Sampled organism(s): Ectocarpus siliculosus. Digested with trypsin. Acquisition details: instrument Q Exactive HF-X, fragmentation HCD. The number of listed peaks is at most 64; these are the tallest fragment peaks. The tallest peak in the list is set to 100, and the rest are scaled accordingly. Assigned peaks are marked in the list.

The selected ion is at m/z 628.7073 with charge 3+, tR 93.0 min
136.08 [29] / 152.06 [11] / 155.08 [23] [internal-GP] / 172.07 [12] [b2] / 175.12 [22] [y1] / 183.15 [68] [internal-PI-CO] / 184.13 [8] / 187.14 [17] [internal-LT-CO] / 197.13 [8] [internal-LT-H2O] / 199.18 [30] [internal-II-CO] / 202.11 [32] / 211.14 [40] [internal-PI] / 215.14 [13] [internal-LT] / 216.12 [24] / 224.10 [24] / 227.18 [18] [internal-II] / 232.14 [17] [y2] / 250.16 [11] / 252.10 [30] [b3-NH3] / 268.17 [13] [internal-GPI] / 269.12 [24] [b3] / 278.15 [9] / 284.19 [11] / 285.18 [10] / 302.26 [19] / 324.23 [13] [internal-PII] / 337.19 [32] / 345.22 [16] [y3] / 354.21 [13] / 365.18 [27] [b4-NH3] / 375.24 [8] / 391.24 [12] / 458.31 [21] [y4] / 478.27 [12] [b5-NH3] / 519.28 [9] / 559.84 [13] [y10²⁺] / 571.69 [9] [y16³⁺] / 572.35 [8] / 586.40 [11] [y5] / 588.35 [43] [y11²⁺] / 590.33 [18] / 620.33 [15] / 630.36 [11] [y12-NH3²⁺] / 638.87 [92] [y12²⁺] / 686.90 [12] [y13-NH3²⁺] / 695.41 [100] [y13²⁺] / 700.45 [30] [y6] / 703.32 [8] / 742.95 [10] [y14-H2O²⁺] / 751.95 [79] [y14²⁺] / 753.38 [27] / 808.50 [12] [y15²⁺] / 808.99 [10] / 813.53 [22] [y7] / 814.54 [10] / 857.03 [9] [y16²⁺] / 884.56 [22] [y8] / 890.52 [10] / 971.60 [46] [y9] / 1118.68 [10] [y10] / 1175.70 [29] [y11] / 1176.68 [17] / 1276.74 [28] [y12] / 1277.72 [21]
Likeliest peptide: NGPIILTGFSALNKLLGR, almost certain
Mods: none | Precursor error: +0.4 ppm | Intensity explained: 71% | Protein's organism: Ectocarpus siliculosus